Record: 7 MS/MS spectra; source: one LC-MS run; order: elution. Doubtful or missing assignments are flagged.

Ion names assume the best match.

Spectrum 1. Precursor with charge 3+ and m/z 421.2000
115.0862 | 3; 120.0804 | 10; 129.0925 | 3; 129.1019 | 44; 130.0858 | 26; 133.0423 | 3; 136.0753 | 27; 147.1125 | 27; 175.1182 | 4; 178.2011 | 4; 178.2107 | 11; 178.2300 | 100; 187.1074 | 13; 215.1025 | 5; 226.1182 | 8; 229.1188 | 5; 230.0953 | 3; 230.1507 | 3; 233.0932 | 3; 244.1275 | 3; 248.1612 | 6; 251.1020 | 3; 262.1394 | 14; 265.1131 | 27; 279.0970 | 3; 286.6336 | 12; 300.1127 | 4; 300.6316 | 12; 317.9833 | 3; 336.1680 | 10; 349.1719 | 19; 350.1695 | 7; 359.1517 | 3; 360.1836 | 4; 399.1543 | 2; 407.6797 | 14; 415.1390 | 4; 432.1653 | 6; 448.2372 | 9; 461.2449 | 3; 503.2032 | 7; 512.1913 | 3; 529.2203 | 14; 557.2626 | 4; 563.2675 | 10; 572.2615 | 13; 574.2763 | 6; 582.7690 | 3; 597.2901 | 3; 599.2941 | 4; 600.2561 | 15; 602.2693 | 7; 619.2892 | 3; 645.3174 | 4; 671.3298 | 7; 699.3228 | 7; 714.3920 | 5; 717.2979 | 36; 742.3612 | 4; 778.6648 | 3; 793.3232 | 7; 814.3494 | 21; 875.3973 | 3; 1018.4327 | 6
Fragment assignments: y(1) +K at 147.11 | y(2) +D at 262.14 | y(3) +S at 349.17 | y(4) +V at 448.24 | y(5) +D at 563.27 | y(10)^2 at 582.77 | b(4) at 529.22 | b(4)^2 at 265.11 | b(5) +A at 600.26 | b(5)^2 at 300.63 | b(6) +V at 699.32 | b(6)^2 at 350.17 | b(7) +D at 814.35 | b(7)^2 at 407.68 | y(1)-H2O at 129.10 | y(1)-NH3 at 130.09 | y(2)-H2O at 244.13 | b(4)-NH3 at 512.19 | a(2) at 230.10 | a(5) at 572.26 | a(6) at 671.33 | int(C[Carbamidomethyl]RD) at 432.17 | int(C[Carbamidomethyl]RDA) at 503.20 | immonium C(cam) at 133.04
Likeliest peptide: PC[Carbamidomethyl]RDAVDVSDK (confidence 0.99)
Error: +1.0 ppm

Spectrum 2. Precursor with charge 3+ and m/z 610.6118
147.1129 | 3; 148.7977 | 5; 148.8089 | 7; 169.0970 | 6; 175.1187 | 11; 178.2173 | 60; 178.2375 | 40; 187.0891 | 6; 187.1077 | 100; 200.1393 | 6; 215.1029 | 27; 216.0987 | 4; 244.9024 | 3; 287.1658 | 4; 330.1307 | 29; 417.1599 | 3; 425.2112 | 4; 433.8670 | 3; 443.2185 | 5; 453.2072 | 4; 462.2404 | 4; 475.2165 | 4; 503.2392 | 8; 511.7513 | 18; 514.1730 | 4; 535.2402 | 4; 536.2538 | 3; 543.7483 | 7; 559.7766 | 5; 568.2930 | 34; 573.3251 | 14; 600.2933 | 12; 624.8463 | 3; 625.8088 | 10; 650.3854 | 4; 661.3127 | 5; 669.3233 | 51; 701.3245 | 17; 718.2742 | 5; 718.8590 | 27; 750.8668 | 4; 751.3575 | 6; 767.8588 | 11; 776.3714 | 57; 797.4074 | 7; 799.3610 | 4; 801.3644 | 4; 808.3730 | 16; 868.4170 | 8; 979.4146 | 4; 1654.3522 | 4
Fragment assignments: y(1) +R at 175.12 | y(4) +QNR at 573.33 | y(4)^2 at 287.17 | y(8)^2 at 475.22 | y(9)^2 +H at 543.75 | y(10)^2 +I at 600.29 | y(12)^2 +SD at 701.32 | y(13)^2 +V at 750.87 | y(14)^2 +D at 808.37 | b(2) +DV at 215.10 | b(3) +D at 330.13 | y(8)-CH4SO^2 at 443.22 | y(9)-CH4SO^2 at 511.75 | y(9)-NH3^2 at 535.24 | y(10)-CH4SO^2 at 568.29 | y(12)-CH4SO^2 at 669.32 | y(13)-CH4SO^2 at 718.86 | y(14)-CH4SO^2 at 776.37 | y(14)-H2O^2 at 799.36 | a(2) at 187.11
Likeliest peptide: DVDVSDIHGGM[Oxidation]DQNRR (confidence 0.99)
Error: +0.7 ppm
Organism: Arabidopsis thaliana

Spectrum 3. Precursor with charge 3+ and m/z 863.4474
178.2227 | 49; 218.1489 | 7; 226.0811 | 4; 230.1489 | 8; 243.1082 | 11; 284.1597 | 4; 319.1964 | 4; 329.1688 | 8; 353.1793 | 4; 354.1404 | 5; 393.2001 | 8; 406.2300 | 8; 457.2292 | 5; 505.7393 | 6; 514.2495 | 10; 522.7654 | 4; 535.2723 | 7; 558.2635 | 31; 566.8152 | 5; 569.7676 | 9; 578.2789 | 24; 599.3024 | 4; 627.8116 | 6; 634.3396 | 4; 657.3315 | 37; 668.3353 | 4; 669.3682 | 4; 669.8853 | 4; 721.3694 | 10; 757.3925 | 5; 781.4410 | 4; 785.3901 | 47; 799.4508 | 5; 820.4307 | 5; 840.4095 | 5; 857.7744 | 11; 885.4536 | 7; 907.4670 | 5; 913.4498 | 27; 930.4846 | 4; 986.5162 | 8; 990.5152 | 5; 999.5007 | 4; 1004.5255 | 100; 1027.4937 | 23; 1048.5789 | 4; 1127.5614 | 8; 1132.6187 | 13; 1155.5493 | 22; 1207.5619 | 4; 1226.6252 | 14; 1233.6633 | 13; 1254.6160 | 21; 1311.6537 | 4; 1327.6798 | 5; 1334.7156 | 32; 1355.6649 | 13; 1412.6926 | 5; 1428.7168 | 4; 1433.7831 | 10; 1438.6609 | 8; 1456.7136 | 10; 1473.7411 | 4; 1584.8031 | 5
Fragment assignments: y(2) +AK at 218.15 | y(3) +T at 319.20 | y(4) +S at 406.23 | y(5) +E at 535.27 | y(6) +V at 634.34 | y(7) +S at 721.37 | y(9) +SV at 907.47 | y(10) +P at 1004.53 | y(11) +K at 1132.62 | y(11)^2 at 566.82 | y(12) +T at 1233.66 | y(13) +T at 1334.72 | y(14) +V at 1433.78 | b(5) at 558.26 | b(6) +V at 657.33 | b(6)^2 at 329.17 | b(7) +Q at 785.39 | b(7)^2 at 393.20 | b(8) +Q at 913.45 | b(8)^2 at 457.23 | b(9) +N at 1027.49 | b(9)^2 at 514.25 | b(10) +Q at 1155.55 | b(10)^2 at 578.28 | b(11) +V at 1254.62 | b(11)^2 at 627.81 | b(12) +T at 1355.66 | b(13) +T at 1456.71 | b(14) +K at 1584.80 | y(10)-H2O at 986.52 | b(9)-NH3^2 at 505.74 | b(10)-NH3^2 at 569.77 | a(7) at 757.39 | a(8) at 885.45 | a(9) at 999.50 | a(10) at 1127.56 | a(11) at 1226.63 | a(13) at 1428.72 | precursor-NH3^3 at 857.77 | int(TK) at 230.15 | int(QN) at 243.11 | int(PSV) at 284.16 | int(PSVSVE) at 599.30
Likeliest peptide: [Carbamidomethyl]-RAASDVQQNQVTTKPSVSVESTAK (confidence 0.65)

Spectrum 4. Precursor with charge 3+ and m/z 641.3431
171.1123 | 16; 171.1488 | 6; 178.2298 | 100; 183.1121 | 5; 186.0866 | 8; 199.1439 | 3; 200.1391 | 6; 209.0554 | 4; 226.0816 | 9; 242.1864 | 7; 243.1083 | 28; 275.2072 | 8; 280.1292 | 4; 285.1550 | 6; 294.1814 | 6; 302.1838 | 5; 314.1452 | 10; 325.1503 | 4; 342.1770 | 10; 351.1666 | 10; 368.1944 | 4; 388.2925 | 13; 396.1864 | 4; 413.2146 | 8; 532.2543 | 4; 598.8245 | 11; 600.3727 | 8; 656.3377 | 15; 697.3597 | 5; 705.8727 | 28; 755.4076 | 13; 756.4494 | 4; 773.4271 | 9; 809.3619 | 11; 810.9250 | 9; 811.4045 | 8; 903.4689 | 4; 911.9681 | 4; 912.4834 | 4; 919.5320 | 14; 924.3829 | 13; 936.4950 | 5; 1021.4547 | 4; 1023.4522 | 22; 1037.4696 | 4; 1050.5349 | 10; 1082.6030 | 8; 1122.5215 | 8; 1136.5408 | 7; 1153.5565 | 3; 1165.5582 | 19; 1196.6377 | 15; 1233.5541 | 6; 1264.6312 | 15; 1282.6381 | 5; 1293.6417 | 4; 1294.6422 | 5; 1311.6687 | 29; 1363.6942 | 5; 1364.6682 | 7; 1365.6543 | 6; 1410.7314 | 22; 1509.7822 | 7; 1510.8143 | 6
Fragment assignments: y(2) +KK at 275.21 | y(3) +L at 388.29 | y(5) +PD at 600.37 | y(7) +YR at 919.53 | y(8) +Y at 1082.60 | y(9) +N at 1196.64 | y(9)^2 at 598.82 | y(10) +D at 1311.67 | y(10)^2 at 656.34 | y(11) +V at 1410.73 | y(11)^2 at 705.87 | y(12)^2 +V at 755.41 | y(15)^2 +ANQ at 911.97 | b(2) +VA at 171.11 | b(3) +N at 285.16 | b(4) +Q at 413.21 | y(10)-H2O at 1293.64 | y(10)-NH3 at 1294.64 | y(11)-NH3^2 at 697.36 | y(13)-NH3^2 at 810.93 | y(15)-NH3^2 at 903.47 | b(4)-NH3 at 396.19 | int(ANQ) at 314.15 | int(NQV) at 342.18 | int(YRPD) at 532.25
Likeliest peptide: VANQVVDNYYRPDLKK (confidence 0.99)
Error: +0.9 ppm

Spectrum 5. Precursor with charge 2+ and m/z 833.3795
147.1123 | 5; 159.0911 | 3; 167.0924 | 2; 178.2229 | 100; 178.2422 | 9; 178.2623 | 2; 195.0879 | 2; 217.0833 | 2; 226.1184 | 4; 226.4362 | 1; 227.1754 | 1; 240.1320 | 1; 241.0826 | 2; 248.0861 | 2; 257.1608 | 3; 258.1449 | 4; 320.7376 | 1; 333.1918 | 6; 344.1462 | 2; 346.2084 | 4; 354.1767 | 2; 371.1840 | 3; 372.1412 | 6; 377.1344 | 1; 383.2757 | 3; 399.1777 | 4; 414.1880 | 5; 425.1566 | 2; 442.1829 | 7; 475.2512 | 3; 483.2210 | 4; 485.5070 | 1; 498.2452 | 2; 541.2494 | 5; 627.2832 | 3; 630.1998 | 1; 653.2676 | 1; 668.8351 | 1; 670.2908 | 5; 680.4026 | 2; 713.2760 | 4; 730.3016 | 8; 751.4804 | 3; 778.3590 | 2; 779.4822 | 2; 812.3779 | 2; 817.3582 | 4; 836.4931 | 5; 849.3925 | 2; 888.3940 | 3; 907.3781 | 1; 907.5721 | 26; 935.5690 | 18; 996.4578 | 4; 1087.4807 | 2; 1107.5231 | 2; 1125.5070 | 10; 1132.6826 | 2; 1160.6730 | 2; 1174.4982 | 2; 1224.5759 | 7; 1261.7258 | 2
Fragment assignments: y(1) +K at 147.11 | y(3) +AQ at 346.21 | y(4) +E at 475.25 | y(7) +SSE at 778.36 | y(8) +A at 849.39 | y(9) +F at 996.46 | y(10) +E at 1125.51 | y(11) +V at 1224.58 | b(4) at 442.18 | b(5) +V at 541.25 | b(6) +E at 670.29 | b(7) +F at 817.36 | b(8) +A at 888.39 | y(2)-H2O at 257.16 | y(2)-NH3 at 258.14 | a(4) at 414.19
Likeliest peptide: [Carbamyl]-GFGHVEFASSEEAQK (confidence 0.80)

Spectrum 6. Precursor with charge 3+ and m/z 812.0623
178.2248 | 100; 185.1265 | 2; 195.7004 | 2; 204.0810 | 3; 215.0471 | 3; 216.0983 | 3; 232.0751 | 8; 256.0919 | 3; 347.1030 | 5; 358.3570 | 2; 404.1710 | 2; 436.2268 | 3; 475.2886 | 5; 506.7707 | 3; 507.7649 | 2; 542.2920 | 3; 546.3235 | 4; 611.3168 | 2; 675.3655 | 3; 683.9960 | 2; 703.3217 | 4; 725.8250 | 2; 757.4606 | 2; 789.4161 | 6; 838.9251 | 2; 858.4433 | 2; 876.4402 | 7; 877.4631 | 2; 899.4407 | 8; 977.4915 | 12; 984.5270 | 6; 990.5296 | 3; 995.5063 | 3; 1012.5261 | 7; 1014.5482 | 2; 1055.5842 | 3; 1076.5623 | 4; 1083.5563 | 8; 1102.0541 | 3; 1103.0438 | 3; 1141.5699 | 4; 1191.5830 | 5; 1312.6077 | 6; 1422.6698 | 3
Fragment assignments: y(4) at 475.29 | y(5) +A at 546.32 | y(6) +E at 675.37 | y(7) +N at 789.42 | y(8) +S at 876.44 | y(9) +T at 977.49 | y(10) +V at 1076.56 | y(11) +S[Formyl] at 1191.58 | y(13) +AC[Carbamidomethyl] at 1422.67 | y(20)^2 at 1102.05 | b(2) +AC[Carbamidomethyl] at 232.08 | b(3) +D at 347.10 | b(6) +VTR at 703.32 | b(8) +PV at 899.44 | b(9) +I at 1012.53 | b(9)^2 at 506.77 | b(10) +A at 1083.56 | b(10)^2 at 542.29 | y(8)-H2O at 858.44 | b(9)-NH3 at 995.51 | a(2) at 204.08 | a(9) at 984.53
Likeliest peptide: AC[Carbamidomethyl]DVTRPVIAC[Carbamidomethyl]S[Formyl]VTSNEASQLK (confidence 0.90)
Error: +0.9 ppm
Organism: Arabidopsis thaliana

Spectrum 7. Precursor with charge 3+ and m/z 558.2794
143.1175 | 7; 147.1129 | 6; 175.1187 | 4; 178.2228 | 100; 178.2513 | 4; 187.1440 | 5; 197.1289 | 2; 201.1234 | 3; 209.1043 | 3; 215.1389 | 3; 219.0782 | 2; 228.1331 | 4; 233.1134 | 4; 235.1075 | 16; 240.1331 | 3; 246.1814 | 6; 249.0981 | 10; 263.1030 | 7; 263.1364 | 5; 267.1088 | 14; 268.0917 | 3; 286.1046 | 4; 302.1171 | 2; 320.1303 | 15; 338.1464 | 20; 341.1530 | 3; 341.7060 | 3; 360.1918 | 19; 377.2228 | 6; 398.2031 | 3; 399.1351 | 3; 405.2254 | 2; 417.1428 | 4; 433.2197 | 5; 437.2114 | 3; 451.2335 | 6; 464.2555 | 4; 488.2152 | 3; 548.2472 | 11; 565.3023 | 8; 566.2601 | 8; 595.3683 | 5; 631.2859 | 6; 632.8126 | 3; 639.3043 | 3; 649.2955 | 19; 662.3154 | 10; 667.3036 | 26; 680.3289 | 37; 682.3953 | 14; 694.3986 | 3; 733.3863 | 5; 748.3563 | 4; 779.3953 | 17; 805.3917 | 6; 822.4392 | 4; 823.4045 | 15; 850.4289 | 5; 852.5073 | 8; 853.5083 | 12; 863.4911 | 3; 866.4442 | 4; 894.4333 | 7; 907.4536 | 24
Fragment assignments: y(1) +K at 147.11 | y(2) +V at 246.18 | y(3) +M at 377.22 | y(4) +S at 464.26 | y(5) +T at 565.30 | y(6) +S[Formyl] at 680.33 | y(7) +V at 779.40 | y(8) +A at 850.43 | y(9) +G at 907.45 | b(2) +EH at 267.11 | b(3) +A at 338.15 | b(4) +L at 451.23 | b(5) +D at 566.26 | b(6) +T at 667.30 | b(8) +VG at 823.40 | b(9) +A at 894.43 | y(3)-NH3 at 360.19 | y(6)-H2O at 662.32 | b(2)-H2O at 249.10 | b(3)-H2O at 320.13 | b(4)-H2O at 433.22 | b(5)-H2O at 548.25 | b(6)-H2O at 649.30 | b(7)-H2O at 748.36 | b(8)-H2O at 805.39 | int(TV) at 201.12 | int(HA) at 209.10 | int(SM) at 219.08 | int(VGA) at 228.13 | int(HALD) at 437.21
Likeliest peptide: EHALDTVGAVS[Formyl]TSMVK (confidence 0.90)
Error: +1.5 ppm

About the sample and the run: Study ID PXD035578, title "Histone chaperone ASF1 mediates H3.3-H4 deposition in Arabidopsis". Source organism: Arabidopsis thaliana. Sample conditions: strain: Col-0; method: IP-MS, 140 min gradient, Orbitrap. Digest: trypsin. Fragment ions were generated by HCD.